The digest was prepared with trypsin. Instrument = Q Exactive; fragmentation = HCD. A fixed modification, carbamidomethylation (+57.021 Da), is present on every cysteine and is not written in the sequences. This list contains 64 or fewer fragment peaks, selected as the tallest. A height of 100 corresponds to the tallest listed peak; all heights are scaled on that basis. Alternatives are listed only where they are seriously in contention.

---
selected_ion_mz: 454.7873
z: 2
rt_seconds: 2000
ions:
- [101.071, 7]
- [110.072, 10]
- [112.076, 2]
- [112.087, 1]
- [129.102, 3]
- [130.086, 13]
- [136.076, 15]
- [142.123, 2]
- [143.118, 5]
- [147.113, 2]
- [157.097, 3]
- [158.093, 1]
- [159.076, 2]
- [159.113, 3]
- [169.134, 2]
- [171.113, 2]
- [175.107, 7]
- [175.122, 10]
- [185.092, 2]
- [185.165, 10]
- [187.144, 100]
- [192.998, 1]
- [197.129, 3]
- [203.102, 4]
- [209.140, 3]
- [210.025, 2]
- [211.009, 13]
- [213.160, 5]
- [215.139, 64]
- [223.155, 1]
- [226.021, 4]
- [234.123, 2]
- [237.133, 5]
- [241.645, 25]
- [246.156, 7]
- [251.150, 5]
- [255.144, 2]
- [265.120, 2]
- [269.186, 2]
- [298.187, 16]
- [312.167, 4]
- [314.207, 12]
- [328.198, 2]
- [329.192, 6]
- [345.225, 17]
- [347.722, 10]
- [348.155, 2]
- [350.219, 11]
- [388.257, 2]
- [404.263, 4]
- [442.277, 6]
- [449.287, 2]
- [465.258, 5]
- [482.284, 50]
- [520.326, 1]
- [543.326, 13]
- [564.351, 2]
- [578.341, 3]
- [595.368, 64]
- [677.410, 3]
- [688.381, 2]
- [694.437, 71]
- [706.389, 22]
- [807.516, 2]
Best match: TLVLHVAR (0.99)
Mods: none | Formula: C41H73N13O10 | Calculated mass: 907.5603 Da | Backbone bonds with an ion: 6 of 7 | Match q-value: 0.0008 | Organism: Homo sapiens | Measured neutral mass: 907.560 Da | Cleavage: one end was not made by the enzyme | Residues the ladder does not order: A7-R8
Matched peaks:
* 187.144 = a2+
* 694.437 = y6+
* 595.368 = y5+
* 215.139 = b2+
* 482.284 = y4+
* 241.645 = y4++
* 345.225 = y3+
* 298.187 = y5++
* 314.207 = b3+
* 350.219 = int(VLH)
* 110.072 = imm(H)
* 347.722 = y6++
* 185.165 = int(LV-CO)
* 246.156 = y2+
* 251.150 = int(LH)
* 237.133 = int(HV)
* 465.258 = y4-NH3+
* 143.118 = int(VA-CO)
* 213.160 = int(LV)
* 404.263 = y7++
* 677.410 = y6-NH3+
* 578.341 = y5-NH3+
* 209.140 = int(HV-CO)
* 197.129 = b2-H2O+
* 807.516 = y7+
* 171.113 = int(VA)
* 449.287 = int(VLHV)
* 564.351 = b5+
* 328.198 = y3-NH3+
* 223.155 = int(LH-CO)
* 158.093 = y1-NH3+
* 112.087 = imm(R-NH3)